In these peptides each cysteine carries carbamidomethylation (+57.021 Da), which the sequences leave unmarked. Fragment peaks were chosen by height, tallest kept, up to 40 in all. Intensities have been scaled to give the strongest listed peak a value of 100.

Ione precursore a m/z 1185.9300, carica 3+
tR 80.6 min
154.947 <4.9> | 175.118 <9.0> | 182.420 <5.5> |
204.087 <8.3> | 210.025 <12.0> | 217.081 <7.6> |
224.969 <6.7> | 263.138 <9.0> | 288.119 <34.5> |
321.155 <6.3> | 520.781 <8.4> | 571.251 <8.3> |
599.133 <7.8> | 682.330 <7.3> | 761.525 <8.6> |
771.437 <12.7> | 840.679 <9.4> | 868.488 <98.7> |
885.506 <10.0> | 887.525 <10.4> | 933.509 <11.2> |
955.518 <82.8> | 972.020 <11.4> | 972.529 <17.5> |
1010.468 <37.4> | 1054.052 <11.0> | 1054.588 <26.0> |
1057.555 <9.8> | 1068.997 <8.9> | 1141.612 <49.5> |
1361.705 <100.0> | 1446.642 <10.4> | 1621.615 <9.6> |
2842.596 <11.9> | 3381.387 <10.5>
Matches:
- SEAVTQSQLEEVKTQNSDLQAQSVSPPAELSVR, fairly confident, 90%
Modifications: none; Error: -0.5 ppm; Share of listed intensity explained: 46%; Backbone bonds with an ion: 8 of 32; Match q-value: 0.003; Species: Salmo salar
Fragment assignments: y8 at 868.488, y9 at 955.518, y11 at 1141.612, b3 at 288.119, y10 at 1054.588, y7 at 771.437, y1 at 175.118, b2 at 217.081

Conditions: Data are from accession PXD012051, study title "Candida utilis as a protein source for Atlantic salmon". Sample origin: Salmo salar. Sample conditions: material: blood plasma. Peptides were generated by digestion with trypsin. Instrument = Q Exactive.